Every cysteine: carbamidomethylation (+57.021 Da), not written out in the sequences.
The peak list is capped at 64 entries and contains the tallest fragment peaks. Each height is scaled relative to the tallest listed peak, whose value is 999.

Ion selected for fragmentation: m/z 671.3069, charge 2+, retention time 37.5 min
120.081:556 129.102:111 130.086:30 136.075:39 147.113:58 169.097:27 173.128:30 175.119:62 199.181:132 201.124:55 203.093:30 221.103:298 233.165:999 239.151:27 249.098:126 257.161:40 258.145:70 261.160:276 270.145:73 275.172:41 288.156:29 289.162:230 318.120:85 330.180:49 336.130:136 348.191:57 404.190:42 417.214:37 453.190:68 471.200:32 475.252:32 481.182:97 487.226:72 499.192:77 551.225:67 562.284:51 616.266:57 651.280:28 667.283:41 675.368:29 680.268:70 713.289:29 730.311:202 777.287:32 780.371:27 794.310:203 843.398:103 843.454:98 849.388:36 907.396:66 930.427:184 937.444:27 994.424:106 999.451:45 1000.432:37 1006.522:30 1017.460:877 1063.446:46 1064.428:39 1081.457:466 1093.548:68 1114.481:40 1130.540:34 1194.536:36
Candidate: FISSLNEM[Oxidation]DNR [99%]
Formula: C55H88N16O21S
Calculated monoisotopic mass: 1340.6031 Da
Error: -2.8 ppm
Intensity explained: 71%
Cleavages seen: 10 of 10
Measured neutral mass: 1340.599 Da
Order not fixed by the main ion series: none
Peaks accounted for: 175.12 = y1 | 289.16 = y2 | 404.19 = y3 | 551.23 = y4 | 680.27 = y5 | 794.31 = y6 | 907.40 = y7 | 994.42 = y8 | 1081.46 = y9 | 1194.54 = y10 | 261.16 = b2 | 348.19 = b3 | 487.23 = y4-CH4SO | 616.27 = y5-CH4SO | 730.31 = y6-CH4SO | 777.29 = y6-NH3 | 843.40 = y7-CH4SO | 930.43 = y8-CH4SO | 1017.46 = y9-CH4SO | 1063.45 = y9-H2O | 1064.43 = y9-NH3 | 1130.54 = y10-CH4SO | 330.18 = b3-H2O | 417.21 = b4-H2O | 233.17 = a2 | 173.13 = int(IS-CO) | 201.12 = int(IS) | 270.15 = int(ISS-H2O) | 288.16 = int(ISS) | 120.08 = F immonium

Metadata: Species: Homo sapiens. Recorded for this sample: clinical group: histologically normal; time: adult; material: retina; extract: basic reversed-phase peptide fractionation; method: basic reversed-phase fractionation, LTQ Orbitrap Elite; fraction: 16. Digest: trypsin. Acquired with HCD fragmentation.